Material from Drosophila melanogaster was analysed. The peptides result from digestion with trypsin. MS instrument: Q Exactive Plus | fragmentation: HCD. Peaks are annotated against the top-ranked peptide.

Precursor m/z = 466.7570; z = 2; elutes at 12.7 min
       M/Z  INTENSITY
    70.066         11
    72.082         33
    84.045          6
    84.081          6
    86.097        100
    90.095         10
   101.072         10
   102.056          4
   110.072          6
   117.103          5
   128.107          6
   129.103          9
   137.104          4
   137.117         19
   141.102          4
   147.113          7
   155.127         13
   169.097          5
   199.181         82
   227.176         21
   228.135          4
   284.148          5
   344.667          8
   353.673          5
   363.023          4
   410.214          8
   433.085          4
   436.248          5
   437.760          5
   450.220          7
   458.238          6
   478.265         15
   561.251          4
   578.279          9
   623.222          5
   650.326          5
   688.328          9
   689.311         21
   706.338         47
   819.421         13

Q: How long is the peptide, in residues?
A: Its length is 8 residues.

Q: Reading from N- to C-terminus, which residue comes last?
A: Residue: lysine (K).

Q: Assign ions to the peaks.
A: 147.113 y1 +K, 450.220 y4 +TSD, 578.279 y5 +Q, 706.338 y6 +Q, 353.673 y6^2, 819.421 y7 +I, 410.214 y7^2, 227.176 b2 +II, 129.103 y1-18, 561.251 y5-17, 688.328 y6-18, 689.311 y6-17, 344.667 y6-18^2, 199.181 a2, 458.238 precursor-17^2, 84.045 imm(Q-17), 84.081 imm(K-17), 86.097 imm(L/I), 101.072 imm(Q)

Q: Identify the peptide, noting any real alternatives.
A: IIQQTSDK - 0.99

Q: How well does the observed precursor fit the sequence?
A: The mass error is +2.1 ppm, as the calculated m/z is 466.7560.

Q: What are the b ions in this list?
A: b2.

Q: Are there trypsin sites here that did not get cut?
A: None.

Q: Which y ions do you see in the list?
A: y1, y4, y5, y6 and y7.